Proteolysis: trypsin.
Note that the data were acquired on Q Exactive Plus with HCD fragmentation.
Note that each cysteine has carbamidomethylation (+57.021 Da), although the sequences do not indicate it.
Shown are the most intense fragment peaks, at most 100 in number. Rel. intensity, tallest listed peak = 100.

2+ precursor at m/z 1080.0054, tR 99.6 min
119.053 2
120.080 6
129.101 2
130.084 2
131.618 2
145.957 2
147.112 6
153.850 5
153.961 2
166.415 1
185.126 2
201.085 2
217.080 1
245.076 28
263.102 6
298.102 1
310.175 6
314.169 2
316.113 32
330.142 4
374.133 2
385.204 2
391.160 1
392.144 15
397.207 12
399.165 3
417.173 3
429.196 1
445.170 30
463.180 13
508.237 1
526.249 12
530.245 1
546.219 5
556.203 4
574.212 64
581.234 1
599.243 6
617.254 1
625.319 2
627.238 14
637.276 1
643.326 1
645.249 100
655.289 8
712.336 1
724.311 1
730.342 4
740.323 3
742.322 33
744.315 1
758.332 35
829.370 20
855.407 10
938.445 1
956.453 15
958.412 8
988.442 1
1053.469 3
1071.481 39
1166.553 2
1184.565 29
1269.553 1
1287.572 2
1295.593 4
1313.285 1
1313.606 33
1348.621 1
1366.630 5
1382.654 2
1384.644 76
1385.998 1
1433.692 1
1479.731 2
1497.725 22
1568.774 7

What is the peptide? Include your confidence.
QAFDEAIAELDTLSEESYK
Match confidence: confident, 99%

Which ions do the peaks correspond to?
ion	m/z
Imm-F	120.080
y1-18	129.101
y1-17	130.084
y1	147.112
int. AI	185.126
int. EA	201.085
int. DT	217.080
int. DE	245.076
int. FD	263.102
int. DEA-18	298.102
y2	310.175
int. EAI	314.169
int. DEA	316.113
b3-17	330.142
int. FDE-18	374.133
int. EAIA	385.204
int. FDE	392.144
y3	397.207
int. DEAI	429.196
b4-17	445.170
int. AFDE	463.180
y4-18	508.237
y4	526.249
b5-17	574.212
y5-18	637.276
b6-17	645.249
y5	655.289
y6-18	724.311
y6	742.322
b7-17	758.332
b8-17	829.370
y7	855.407
y8-18	938.445
y8	956.453
b9-17	958.412
y9-18	1053.469
y9	1071.481
y10-18	1166.553
y10	1184.565
b12-17	1287.572
y11-18	1295.593
y11	1313.606
y12-18	1366.630
y12	1384.644
y13	1497.725
y14	1568.774

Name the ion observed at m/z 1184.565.
The m/z 1184.565 peak is y10, meaning the last 10 residues (LDTLSEESYK), charge 1+.

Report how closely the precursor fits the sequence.
The m/z calculates to 1080.0050, so the error is +0.4 ppm.

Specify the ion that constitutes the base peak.
The ion b6-17 accounts for m/z 645.249: the first 6 residues (QAFDEA), charge 1+ after loss of ammonia.